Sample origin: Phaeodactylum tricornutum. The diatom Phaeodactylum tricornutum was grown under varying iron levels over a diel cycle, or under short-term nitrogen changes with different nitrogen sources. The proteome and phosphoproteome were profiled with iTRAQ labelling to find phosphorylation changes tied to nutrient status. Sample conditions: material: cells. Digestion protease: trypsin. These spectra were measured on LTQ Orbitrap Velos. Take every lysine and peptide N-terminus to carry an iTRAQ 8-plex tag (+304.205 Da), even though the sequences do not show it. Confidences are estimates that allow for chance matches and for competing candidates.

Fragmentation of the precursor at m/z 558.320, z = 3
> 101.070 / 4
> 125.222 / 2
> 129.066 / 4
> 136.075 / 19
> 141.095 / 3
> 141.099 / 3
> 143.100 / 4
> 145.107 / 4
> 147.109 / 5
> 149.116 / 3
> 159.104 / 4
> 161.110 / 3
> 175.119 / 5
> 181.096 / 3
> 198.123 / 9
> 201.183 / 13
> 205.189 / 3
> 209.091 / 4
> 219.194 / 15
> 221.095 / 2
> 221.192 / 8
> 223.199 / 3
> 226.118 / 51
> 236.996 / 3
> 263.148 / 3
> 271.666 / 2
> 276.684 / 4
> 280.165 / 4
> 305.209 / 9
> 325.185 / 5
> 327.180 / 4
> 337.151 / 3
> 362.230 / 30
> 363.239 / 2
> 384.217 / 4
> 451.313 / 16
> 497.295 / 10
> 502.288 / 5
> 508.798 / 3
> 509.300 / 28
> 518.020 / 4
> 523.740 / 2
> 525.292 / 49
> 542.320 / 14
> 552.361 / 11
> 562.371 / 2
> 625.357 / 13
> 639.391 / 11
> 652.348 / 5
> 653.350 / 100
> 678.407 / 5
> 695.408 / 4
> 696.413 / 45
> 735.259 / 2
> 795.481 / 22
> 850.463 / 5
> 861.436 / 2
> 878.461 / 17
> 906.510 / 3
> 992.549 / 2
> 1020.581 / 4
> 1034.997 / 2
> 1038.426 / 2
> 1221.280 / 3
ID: GYQPQVGSTK
Match confidence: confident, 99%
Runners-up: none found
Theoretical neutral mass: 1671.9405 Da | Bonds covered: 8 of 9 | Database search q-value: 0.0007 | Protein: beta-ketoacyl-[acyl-carrier-protein] synthase I (A0A172E6T0) | Protein's organism: Phaeodactylum tricornutum | Measured neutral mass: 1671.938 Da | Order not shown by the fragments: P4-Q5
Peak annotations: {"y1": 451.313, "y2": 552.361, "y2++": 276.684, "y3": 639.391, "y4": 696.413, "y5": 795.481, "y7": 1020.581, "b1": 362.230, "b2": 525.292, "b3": 653.350, "b5": 878.461, "y4-H2O": 678.407, "y6-NH3": 906.510, "y7-NH3++": 502.288, "b5-NH3": 861.436, "a2": 497.295, "a3": 625.357, "a5": 850.463, "int(QP-CO)": 198.123, "int(QP)": 226.118, "int(PQV)": 325.185, "imm. Q": 101.070, "imm. Y": 136.075, "whole tag": 305.209}